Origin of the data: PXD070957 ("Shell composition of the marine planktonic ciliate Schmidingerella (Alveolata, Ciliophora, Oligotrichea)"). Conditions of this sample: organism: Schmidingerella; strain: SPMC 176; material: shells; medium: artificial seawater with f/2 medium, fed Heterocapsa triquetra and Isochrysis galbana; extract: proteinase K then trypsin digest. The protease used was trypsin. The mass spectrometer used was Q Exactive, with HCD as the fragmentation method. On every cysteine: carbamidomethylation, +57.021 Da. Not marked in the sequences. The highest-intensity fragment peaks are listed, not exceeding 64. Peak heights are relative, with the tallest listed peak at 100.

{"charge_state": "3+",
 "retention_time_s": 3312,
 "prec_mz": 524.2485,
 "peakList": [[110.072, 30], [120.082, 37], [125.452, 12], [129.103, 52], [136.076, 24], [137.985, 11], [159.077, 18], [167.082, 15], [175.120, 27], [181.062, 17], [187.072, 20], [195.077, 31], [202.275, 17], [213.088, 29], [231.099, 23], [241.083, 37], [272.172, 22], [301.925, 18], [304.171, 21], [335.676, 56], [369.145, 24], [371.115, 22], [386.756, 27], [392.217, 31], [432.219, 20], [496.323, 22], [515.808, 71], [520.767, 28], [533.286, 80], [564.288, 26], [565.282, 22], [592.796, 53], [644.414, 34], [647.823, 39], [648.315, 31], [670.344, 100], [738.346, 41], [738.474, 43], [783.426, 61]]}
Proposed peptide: EEQGSDAALHFNPR
Chance of being right: 99%
Mods: none
Molecular formula: C66H99N21O24
Calculated mass: 1569.7172 Da
Explained intensity: 58%
Bond coverage: 8 of 13
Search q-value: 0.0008
Residues the ladder does not order: E1-Q3, D6-A8, F11-N12
Fragment assignments:
- 670.344: y5
- 533.286: y4
- 783.426: y6
- 335.676: y5(2+)
- 592.796: y11(2+)
- 647.823: y12-H2O(2+)
- 241.083: b2-H2O
- 120.082: immonium F
- 392.217: y6(2+)
- 648.315: y12-NH3(2+)
- 110.072: immonium H
- 520.767: y9(2+)
- 175.120: y1
- 564.288: y10(2+)
- 369.145: b3-H2O
- 231.099: a2
- 272.172: y2
- 187.072: int DA
- 159.077: int DA-CO